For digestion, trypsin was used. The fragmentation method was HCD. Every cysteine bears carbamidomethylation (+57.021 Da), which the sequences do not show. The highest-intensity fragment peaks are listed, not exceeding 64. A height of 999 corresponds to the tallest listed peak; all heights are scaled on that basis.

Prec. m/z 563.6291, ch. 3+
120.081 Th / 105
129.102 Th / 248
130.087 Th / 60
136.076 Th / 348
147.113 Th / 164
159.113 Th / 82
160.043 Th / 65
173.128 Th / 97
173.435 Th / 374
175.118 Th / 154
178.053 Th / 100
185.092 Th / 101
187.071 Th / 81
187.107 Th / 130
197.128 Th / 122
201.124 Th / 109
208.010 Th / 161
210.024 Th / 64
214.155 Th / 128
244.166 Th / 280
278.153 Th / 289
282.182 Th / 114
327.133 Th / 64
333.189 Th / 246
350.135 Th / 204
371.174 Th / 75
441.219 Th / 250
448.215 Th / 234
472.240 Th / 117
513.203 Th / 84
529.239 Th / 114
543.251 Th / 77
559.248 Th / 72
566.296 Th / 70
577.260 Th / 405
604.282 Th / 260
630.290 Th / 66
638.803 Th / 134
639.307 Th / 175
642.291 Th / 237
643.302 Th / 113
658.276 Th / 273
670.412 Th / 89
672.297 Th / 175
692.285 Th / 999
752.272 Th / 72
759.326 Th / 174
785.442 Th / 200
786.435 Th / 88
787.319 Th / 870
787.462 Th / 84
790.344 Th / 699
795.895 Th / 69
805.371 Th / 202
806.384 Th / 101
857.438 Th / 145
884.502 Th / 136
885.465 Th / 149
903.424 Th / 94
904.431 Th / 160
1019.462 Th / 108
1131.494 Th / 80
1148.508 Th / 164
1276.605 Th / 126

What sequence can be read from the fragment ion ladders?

Taking the precursor at m/z 563.6291 with its charge of 3+, we get a neutral mass of 1687.865 Da.

y series, C-terminal end first, starting from the mass of water plus a proton (19.018):
y1 175.118: +156.100 = R
y3 333.189: +158.071 = perhaps A + S, or G + T (order unknown)
y4 448.215: +115.026 = D
y5 577.260: +129.045 = E
y6 692.285: +115.025 = D
y7 805.371: +113.086 = L/I
y8 904.431: +99.060 = V
y9 1019.462: +115.031 = D
y10 1148.508: +129.046 = E
y11 1276.605: +128.097 = K
MH+ minus the last y ion: 412.27 = a gap of unknown composition

The b ions, taken from the N-terminus, build up from a proton (1.007):
b2 187.107: +186.100 = perhaps S + V (order unknown)
b? 670.412: +483.305 = a gap of unknown composition
b? 785.442: +115.030 = D
b? 884.502: +99.060 = V

Given the precursor mass, the b ion at 187.107 and the y ion at 1276.605 break bonds that are 226.17 apart: possibly L/I + L/I

Combined: (186.100 Da)(226.17 Da)KEDVLDED(158.071 Da)R. These steps give only the mass of each gap. Read L as L or I.

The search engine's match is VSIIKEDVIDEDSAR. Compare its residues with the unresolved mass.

VS accounts for the 186.100 gap (calc. 186.100).
II accounts for the 226.17 gap (calc. 226.168).
SA accounts for the 158.071 gap (calc. 158.069).
Whole peptide: calculated 1687.863 Da, measured 1687.865.

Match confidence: high, 99%
Peak labels: y1 175.118 | y3 333.189 | y4 448.215 | y5 577.260 | y6 692.285 | y7 805.371 | y8 904.431 | y9 1019.462 | y10 1148.508 | y11 1276.605 | y11 2+ 638.803 | b2 187.107 | b6 670.412 | b7 785.442 | b8 884.502 | y5-H2O 559.248 | y10-NH3 1131.494 | y11-NH3 2+ 630.290 | b3-H2O 282.182 | a2 159.113 | int. KEDV 472.240 | y11 2+ M+1 639.307
Looks chimeric with: DQREEELGEYYMK, charge 3, m/z 563.92; its peaks: y1 147.113 | y2 278.153 | y3 441.219 | b4 529.239 | y4 604.282 | b5 658.276 | b6 787.319 | y6 790.344 | y7 903.424